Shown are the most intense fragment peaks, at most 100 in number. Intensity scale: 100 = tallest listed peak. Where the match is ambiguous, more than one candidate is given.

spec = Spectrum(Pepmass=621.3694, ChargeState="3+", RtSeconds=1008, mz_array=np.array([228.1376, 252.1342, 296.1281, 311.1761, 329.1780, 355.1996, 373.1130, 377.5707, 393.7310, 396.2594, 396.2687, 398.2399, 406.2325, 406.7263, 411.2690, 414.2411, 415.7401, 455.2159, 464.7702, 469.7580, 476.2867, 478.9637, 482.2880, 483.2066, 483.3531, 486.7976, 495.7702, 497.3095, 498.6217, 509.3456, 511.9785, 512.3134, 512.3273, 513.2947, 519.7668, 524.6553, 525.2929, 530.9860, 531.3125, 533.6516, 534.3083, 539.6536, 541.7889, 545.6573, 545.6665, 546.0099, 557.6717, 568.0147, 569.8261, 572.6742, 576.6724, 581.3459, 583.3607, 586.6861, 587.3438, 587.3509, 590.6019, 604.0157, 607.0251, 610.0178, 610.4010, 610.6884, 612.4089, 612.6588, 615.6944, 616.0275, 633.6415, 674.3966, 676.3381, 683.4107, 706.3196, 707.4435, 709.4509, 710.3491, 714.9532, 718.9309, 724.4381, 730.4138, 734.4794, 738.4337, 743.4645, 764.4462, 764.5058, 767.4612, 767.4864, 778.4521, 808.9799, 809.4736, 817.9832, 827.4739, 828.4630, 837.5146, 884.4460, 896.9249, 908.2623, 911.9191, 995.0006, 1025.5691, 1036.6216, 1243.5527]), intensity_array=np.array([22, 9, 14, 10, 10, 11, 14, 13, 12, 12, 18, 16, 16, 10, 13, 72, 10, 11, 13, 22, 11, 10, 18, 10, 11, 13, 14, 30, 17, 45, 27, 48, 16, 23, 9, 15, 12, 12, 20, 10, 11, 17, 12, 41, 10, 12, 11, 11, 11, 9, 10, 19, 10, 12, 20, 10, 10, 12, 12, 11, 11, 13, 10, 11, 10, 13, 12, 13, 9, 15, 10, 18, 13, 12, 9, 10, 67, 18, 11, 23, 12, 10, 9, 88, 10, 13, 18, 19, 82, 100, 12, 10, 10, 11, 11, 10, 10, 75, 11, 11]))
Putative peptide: NITPAKVIPTPGKKGAAQA 99%
Modifications: none | Calculated mass: 1861.0785 Da | Precursor mass error: +4.2 ppm | Explained intensity: 50% | Cleavages seen: 9 of 18 | Taxon: Mus musculus | Observed mass: 1861.086 Da
Assignments: 730.4138 [y8] | 827.4739 [y9] | 414.2411 [y9^2+] | 464.7702 [y10^2+] | 1025.5691 [y11] | 513.2947 [y11^2+] | 569.8261 [y12^2+] | 683.4107 [y14^2+] | 718.9309 [y15^2+] | 767.4612 [y16^2+] | 511.9785 [y16^3+] | 817.9832 [y17^2+] | 545.6573 [y17^3+] | 228.1376 [b2] | 329.1780 [b3] | 724.4381 [b7] | 837.5146 [b8] | 674.3966 [y14-18^2+] | 808.9799 [y17-18^2+] | 809.4736 [y17-17^2+] | 311.1761 [b3-18] | 615.6944 [p-17^3+] | 396.2594 [int. PAKV] | 398.2399 [int. TPAK] | 411.2690 [int. PGKK] | 509.3456 [int. PAKVI] | 512.3134 [y16^3+ M+1] | 616.0275 [p-17^3+ M+1]

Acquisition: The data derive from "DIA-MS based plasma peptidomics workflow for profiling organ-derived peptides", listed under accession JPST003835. The sample originates from Mus musculus. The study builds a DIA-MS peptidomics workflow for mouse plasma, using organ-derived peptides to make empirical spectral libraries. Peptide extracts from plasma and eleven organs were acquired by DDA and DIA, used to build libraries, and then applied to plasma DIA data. Experimental condition: material: plasma; extract: endogenous peptide extract. Was there a digestion step? No, the peptides were measured without protease treatment. Source instrument: timsTOF HT.